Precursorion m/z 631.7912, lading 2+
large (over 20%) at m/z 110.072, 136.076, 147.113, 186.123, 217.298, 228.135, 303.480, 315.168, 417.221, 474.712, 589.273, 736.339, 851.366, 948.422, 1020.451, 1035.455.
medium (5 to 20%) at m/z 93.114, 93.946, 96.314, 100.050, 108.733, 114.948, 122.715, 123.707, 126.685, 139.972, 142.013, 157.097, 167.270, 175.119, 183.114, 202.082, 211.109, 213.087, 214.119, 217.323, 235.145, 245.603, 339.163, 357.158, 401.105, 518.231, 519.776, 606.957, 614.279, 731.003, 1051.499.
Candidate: LNSPDFGDQNR
Estimated confidence: confident, 99%
Chemical formula: C52H79N17O20; Precursor error: -0.7 ppm; Bond coverage: 7 of 10; Observed mass: 1261.568 Da; Order not fixed by the main ion series: L1-N2, G7-D8, Q9-N10
Fragment ions: 175.119 y_1, 202.082 int(NS), 211.109 b_2-NH3, 213.087 int(PD), 228.135 b_2, 315.168 b_3, 417.221 y_3, 474.712 y_8(2+), 518.231 y_9(2+), 589.273 y_5, 736.339 y_6, 851.366 y_7, 948.422 y_8, 1035.455 y_9

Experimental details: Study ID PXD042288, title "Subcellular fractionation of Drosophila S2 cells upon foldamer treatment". Source species: Drosophila melanogaster. Conditions of this sample: material: cultured cells; medium: Schneider's Drosophila medium; time: 48 h. Digest: trypsin. Instrument: Q Exactive HF; fragmentation: HCD.